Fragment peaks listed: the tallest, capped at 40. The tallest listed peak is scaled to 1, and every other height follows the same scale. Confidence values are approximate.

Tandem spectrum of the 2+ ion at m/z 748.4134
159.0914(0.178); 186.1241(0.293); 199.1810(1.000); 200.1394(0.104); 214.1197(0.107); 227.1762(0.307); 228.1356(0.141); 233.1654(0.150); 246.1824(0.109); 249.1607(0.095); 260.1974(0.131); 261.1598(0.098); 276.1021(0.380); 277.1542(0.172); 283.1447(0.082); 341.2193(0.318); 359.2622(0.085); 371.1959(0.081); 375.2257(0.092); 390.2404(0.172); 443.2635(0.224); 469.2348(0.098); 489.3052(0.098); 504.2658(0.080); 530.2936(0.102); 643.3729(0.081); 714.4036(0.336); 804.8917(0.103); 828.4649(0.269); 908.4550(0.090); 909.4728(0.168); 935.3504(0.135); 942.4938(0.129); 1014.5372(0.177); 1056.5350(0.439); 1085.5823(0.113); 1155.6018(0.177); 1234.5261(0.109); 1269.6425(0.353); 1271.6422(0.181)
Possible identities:
1. LINVNNNPLEEVK | 0.99
Modified residues: none
Calculated monoisotopic mass: 1494.8042 Da
Precursor mass error: +5.4 ppm
Share of listed intensity explained: 53%
Bond coverage: 8 of 12
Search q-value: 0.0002
Neutral mass: 1494.812 Da
Assigned peaks: y2 (246.1824), y3 (375.2257), y4 (504.2658), y6 (714.4036), y8 (942.4938), y9 (1056.5350), y10 (1155.6018), y11 (1269.6425), b2 (227.1762), b3 (341.2193), a2 (199.1810), internal NV-CO (186.1241), internal IN-CO (200.1394), internal NV (214.1197), internal IN (228.1356)
Looks chimeric with: LIGEAWGQLSPAQK (2+), giving y4 (443.2635), y5 (530.2936), y8 (828.4649), y9 (1014.5372), y10 (1085.5823), y12 (1271.6422)

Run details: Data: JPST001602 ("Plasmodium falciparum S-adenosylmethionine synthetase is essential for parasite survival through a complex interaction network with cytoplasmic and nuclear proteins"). Conditions of this sample: organism: Plasmodium falciparum; strain: NF54; extract: streptavidin pull-down of biotinylated proteins; method: nanoLC-MS/MS Orbitrap Exploris 480 DDA positive mode. Peptides were generated by digestion with trypsin. Acquired with HCD fragmentation.